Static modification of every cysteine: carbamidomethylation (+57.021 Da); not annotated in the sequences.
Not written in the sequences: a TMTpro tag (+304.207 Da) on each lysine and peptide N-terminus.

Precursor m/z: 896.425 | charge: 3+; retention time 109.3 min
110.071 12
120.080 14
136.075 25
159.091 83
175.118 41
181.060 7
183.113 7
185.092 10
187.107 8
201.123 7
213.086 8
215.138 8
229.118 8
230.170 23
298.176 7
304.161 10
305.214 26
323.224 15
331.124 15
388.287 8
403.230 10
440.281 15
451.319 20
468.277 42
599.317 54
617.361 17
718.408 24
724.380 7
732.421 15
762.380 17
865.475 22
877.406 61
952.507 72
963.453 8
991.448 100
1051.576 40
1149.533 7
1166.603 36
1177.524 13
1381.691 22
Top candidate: YMYDNWESQDVSFTTLVER (confidence 99%)
Mods: only the fixed ones
Molecular formula: C114[13C]7H176N26[15N]2O39S
Bond coverage: 16 of 18
Protein match: Glutamine--fructose-6-phosphate aminotransferase [isomerizing] 1 (Gfpt1, P47856)
Position in protein: 158-176
Species: Mus musculus
Order not fixed by the main ion series: S8-Q9, T15-L16
What each peak is:
120.080	immonium F
136.075	immonium Y
159.091	immonium W
175.118	y1
187.107	int. VS
201.123	int. VE-CO
215.138	int. TL
229.118	int. VE
304.161	y2
305.214	intact tag
331.124	int. SQD
403.230	y3
440.281	a1
468.277	b1
599.317	b2
617.361	y5
718.408	y6
762.380	b3
865.475	y7
877.406	b4
952.507	y8
963.453	y16++
991.448	b5
1051.576	y9
1149.533	a6
1166.603	y10
1177.524	b6
1381.691	y12

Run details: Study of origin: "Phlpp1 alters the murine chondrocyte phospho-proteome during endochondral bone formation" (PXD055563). Sample from Mus musculus. Sample conditions: material: chondrocytes; extract: total protein (unenriched); fraction: 10. Proteolytic enzyme: trypsin. Tandem mass spectra were obtained on Orbitrap Fusion Lumos.